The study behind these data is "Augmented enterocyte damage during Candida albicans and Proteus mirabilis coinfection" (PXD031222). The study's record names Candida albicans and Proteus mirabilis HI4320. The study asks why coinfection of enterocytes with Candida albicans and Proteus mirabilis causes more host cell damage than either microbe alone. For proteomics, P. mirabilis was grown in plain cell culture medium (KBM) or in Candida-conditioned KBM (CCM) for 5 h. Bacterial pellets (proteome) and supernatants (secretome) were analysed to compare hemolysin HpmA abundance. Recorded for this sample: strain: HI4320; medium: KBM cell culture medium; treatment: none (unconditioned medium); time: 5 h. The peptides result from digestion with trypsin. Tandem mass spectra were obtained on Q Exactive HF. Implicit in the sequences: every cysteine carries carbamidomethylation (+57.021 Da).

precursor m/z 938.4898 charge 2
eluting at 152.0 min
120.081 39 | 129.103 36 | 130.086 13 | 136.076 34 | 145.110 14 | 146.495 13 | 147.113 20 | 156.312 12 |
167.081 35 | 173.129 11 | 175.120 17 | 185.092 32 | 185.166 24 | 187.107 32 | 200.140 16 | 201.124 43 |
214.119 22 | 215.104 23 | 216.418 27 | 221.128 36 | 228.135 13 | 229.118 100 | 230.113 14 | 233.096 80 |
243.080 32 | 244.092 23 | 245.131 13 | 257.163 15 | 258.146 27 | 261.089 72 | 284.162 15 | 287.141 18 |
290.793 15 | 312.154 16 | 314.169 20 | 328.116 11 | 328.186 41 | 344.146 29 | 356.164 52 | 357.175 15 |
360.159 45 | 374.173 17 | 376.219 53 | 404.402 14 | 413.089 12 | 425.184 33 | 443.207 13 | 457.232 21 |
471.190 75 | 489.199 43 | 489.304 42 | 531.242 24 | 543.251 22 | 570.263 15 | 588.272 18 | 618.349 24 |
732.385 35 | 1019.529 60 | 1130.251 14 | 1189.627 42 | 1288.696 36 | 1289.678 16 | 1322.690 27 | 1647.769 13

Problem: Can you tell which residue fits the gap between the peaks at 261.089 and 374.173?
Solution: They sit 113.084 apart, and that matches leucine or isoleucine (L/I) (residue mass 113.084).

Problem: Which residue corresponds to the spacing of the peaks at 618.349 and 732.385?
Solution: The interval measures 114.036 and matches asparagine (N), residue mass 114.043.

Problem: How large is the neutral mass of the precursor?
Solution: The calculation (m/z − 1.00728) × 2 returns 1874.965 Da.

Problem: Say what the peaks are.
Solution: 129.103 y(1)-H2O, 130.086 y(1)-NH3, 147.113 y(1), 173.129 internal IS-CO, 187.107 internal DV-CO, 200.140 internal LN-CO, 201.124 internal IS, 215.104 internal DV, 228.135 internal LN, 229.118 internal LD, 230.113 internal TQ, 233.096 a(2), 243.080 b(2)-H2O, 244.092 internal NE, 245.131 internal ML, 258.146 y(2)-NH3, 261.089 b(2), 314.169 internal DVV, 328.186 internal LDV, 356.164 b(3)-H2O, 357.175 internal LNE, 360.159 internal MLD, 374.173 b(3), 376.219 y(3), 471.190 b(4)-H2O, 489.199 b(4), 489.304 y(4), 570.263 b(5)-H2O, 588.272 b(5), 618.349 y(5), 732.385 y(6), 1019.529 y(9), 1189.627 y(11), 1288.696 y(12)

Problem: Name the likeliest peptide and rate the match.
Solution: EMLDVVGISSLNELTQK [secure]

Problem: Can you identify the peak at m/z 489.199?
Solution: m/z 489.199: b(4), the first 4 residues (EMLD), charge 1+.

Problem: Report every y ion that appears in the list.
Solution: y1, y3, y4, y5, y6, y9, y11 and y12.